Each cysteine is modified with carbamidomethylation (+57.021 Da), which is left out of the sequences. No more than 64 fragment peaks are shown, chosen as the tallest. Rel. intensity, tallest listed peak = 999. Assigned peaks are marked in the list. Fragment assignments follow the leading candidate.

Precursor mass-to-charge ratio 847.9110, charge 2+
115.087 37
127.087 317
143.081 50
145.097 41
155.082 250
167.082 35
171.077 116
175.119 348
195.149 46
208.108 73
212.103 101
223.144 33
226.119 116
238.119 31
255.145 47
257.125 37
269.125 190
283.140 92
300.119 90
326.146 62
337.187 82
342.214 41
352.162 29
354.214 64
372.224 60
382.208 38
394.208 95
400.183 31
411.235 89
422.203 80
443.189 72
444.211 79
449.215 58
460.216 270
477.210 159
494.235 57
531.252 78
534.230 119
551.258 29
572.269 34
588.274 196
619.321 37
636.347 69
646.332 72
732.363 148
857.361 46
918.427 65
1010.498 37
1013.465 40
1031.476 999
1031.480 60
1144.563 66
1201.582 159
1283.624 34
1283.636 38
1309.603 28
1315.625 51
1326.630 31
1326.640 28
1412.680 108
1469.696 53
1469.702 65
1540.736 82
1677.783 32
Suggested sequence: none found

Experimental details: This one is from Equus caballus. Experimental condition: material: superficial digital flexor tendon fascicles; time: 1-2 years. Enzyme used for proteolysis: trypsin. Instrument of acquisition: Q Exactive.